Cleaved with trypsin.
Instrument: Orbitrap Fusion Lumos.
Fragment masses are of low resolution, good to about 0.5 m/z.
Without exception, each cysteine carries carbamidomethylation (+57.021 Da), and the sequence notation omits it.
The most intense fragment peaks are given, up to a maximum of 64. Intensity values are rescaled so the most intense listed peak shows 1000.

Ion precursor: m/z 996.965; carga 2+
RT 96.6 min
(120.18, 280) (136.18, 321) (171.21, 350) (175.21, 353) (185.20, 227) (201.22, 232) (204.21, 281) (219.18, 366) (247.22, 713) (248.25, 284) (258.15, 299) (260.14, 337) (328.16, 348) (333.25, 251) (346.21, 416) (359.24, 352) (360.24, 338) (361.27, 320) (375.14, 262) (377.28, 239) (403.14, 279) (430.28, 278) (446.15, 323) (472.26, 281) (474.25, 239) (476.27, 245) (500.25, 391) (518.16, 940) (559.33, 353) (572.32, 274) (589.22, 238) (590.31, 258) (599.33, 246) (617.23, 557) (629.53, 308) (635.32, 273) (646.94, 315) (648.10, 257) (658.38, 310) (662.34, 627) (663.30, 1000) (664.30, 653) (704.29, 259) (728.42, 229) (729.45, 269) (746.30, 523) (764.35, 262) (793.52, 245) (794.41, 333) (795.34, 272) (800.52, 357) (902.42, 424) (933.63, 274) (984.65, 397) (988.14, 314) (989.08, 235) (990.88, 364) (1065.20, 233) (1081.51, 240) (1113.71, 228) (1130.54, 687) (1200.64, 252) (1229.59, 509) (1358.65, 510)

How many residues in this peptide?
Residues: 18.

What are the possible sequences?
ESM(ox)GDVEVDLDEVEAVLK
Confidence: 0.99

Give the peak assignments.
y2 260.14, y3 359.24, y4 430.28, y5 559.33, y6 658.38, y8 902.42, y10 1130.54, y11 1229.59, y12 1358.65, y13++ 729.45, b6 635.32, b7 764.35, b4-H2O 403.14, b5-H2O 518.16, b6-H2O 617.23, b7-H2O 746.30, precursor-H2O++ 988.14

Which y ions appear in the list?
y2, y3, y4, y5, y6, y8, y10, y11, y12 and y13.